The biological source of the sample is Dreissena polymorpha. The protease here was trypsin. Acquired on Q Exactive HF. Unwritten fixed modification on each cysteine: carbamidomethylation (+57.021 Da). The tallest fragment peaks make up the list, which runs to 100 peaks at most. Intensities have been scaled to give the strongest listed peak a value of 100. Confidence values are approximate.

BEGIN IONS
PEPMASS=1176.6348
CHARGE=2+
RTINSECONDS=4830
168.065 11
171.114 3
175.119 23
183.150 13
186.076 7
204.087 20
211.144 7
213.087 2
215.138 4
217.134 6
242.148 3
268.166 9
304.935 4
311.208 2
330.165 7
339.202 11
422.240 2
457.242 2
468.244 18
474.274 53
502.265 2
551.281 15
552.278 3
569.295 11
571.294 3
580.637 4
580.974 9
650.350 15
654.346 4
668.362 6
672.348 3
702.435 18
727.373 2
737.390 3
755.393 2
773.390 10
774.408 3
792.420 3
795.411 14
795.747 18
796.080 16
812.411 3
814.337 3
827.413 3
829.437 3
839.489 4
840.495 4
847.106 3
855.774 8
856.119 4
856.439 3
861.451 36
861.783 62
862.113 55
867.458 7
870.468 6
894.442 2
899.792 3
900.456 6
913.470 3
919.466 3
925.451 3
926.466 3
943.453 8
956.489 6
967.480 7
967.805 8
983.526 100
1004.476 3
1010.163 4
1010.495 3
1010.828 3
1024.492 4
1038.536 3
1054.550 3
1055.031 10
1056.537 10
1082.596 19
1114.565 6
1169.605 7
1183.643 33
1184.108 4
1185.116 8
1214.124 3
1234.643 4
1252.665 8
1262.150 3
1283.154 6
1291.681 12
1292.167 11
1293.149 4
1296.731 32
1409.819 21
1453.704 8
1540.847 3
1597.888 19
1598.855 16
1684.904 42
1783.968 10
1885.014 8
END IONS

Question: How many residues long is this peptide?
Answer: Residue count: 24.

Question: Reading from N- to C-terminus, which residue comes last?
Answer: Arginine, i.e. R.

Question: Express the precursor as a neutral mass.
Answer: 2351.255 Da. Working: subtract the proton mass 1.00728 from the m/z, then multiply by 2.

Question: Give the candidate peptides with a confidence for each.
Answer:
* PLGAETVSGMILTVPGANAVPTTR: 99%

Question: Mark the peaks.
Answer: 171.114 -> int(LG), 175.119 -> y1, 183.150 -> a2, 211.144 -> b2, 215.138 -> int(LT), 242.148 -> int(LGA), 268.166 -> b3, 311.208 -> a4, 330.165 -> int(ETV), 339.202 -> b4, 457.242 -> y4-17, 468.244 -> b5, 474.274 -> y4, 551.281 -> b6-18, 569.295 -> b6, 650.350 -> b7-18, 668.362 -> b7, 737.390 -> b8-18, 755.393 -> b8, 812.411 -> b9, 925.451 -> b10-18, 943.453 -> b10, 983.526 -> y10, 1038.536 -> b11-18, 1056.537 -> b11, 1082.596 -> y11, 1183.643 -> y12, 1252.665 -> b13-18, 1296.731 -> y13, 1409.819 -> y14, 1540.847 -> y15, 1597.888 -> y16, 1684.904 -> y17, 1783.968 -> y18, 1885.014 -> y19

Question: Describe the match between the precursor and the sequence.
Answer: The error is +1.3 ppm, given a calculated m/z of 1176.6332.

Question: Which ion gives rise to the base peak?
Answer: The peak at m/z 983.526 is assigned to y10, which represents the last 10 residues (PGANAVPTTR), charge 1+.

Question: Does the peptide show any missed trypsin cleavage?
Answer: Zero missed sites.

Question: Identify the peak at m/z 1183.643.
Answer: The peak at m/z 1183.643 is y12: the last 12 residues (TVPGANAVPTTR), charge 1+.